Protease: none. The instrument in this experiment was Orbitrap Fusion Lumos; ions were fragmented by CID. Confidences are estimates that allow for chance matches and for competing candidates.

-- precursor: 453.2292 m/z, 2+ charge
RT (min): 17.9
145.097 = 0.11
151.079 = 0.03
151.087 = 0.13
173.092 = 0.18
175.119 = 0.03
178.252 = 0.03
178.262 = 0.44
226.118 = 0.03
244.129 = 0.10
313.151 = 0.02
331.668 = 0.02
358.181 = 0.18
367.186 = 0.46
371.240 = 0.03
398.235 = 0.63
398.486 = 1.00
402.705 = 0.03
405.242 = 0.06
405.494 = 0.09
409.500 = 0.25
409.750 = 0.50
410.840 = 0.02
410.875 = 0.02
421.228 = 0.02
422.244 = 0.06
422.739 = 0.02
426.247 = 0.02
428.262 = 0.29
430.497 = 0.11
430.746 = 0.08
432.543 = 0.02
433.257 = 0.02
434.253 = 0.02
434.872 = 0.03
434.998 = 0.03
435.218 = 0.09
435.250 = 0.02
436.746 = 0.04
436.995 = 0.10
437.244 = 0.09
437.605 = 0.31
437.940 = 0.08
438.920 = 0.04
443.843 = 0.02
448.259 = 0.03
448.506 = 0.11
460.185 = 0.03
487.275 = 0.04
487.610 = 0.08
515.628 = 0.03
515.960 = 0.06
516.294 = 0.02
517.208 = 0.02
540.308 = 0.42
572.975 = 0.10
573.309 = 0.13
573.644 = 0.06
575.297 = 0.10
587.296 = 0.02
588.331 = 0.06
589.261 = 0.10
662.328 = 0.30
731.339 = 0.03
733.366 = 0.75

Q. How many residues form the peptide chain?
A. Its length is 9 residues.

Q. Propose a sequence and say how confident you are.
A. TAASM(ox)GPVR
Match probability: 0.99
Alternatives: n/a

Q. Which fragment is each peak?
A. 733.366 = y_7, 367.186 = y_7++, 662.328 = y_6, 428.262 = y_4, 173.092 = b_2, 358.181 = y_7-H2O++, 145.097 = a_2, 244.129 = b_3, 575.297 = y_5, 371.240 = y_3, 731.339 = b_8, 175.119 = y_1, 460.185 = b_5-H2O, 402.705 = y_8++, 226.118 = b_3-H2O, 421.228 = parent-CH4SO++, 517.208 = b_6-H2O, 313.151 = b_4-H2O, 331.668 = y_6++

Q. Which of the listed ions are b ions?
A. b2, b3 and b8.

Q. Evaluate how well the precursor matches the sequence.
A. The error is +0.2 ppm, given a calculated m/z of 453.2291.

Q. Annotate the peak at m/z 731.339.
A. m/z 731.339 is b_8: the first 8 residues (TAASMGPV), charge 1+.

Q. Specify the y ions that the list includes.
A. y1, y3, y4, y5, y6, y7 and y8.